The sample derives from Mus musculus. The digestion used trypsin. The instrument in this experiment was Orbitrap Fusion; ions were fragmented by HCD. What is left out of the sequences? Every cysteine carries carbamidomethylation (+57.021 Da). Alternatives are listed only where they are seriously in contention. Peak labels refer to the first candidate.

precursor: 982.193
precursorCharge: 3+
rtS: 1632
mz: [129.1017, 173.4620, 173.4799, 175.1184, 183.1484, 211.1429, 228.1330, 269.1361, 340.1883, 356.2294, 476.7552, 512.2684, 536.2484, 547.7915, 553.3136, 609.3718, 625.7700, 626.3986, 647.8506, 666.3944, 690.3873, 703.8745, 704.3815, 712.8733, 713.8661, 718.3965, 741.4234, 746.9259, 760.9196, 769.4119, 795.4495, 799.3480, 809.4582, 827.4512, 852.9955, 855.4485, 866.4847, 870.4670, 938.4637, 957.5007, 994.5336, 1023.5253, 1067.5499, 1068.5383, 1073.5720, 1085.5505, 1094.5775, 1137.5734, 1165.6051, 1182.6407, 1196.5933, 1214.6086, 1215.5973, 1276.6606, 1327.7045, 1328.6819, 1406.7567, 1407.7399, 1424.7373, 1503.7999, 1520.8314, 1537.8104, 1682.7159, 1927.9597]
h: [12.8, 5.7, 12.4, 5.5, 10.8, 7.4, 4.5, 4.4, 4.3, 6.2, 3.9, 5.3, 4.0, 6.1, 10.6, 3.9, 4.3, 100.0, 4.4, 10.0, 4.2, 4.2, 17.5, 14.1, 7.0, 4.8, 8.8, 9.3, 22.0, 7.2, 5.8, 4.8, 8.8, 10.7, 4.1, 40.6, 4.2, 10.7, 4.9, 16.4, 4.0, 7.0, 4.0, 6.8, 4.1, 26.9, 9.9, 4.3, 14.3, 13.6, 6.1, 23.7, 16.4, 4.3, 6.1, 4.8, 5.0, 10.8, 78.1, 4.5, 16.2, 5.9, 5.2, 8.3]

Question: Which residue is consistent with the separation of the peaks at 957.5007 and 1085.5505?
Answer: A difference of 128.0498 is observed; it matches glutamine (Q), residue mass 128.0586.

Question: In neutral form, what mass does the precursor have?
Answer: 2943.557 Da, which is the difference m/z − 1.00728 multiplied by 3.

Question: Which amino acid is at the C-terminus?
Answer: The residue is arginine (R).

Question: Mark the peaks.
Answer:
y6 626.40
y13 1424.74
b7 855.45
y10 1085.55
y11 1214.61
b13^2 760.92
b12^2 704.38
y9 957.50
b13 1520.83
b11 1165.61
y13^2 712.87
b12 1407.74
a7 827.45
y8 870.47
internal-PAAAK(gg)L 666.39
b10 1094.58
y7 741.42
b14^2 809.46
b2-NH3 211.14
y14^2 769.41
b9 1023.53
y10-NH3 1068.54
b3 356.23
b10^2 547.79
y12 1327.70
y11-H2O 1196.59
y14 1537.81
y1 175.12
b9^2 512.27
b6 718.40
b13-NH3 1503.80
internal-VQ 228.13
internal-PLE 340.19
y13-H2O^2 703.87
b17^2 994.53
y10-H2O 1067.55
y6-NH3 609.37
b8^2 476.76

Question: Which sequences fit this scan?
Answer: KVQFSQHPAAAK(gg)LPLEQSEDPAGLIR
Confidence: firm, 99%
Alternatives: nothing close

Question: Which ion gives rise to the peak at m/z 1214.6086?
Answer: The ion at m/z 1214.6086 is y11, corresponding to the last 11 residues (EQSEDPAGLIR), charge 1+.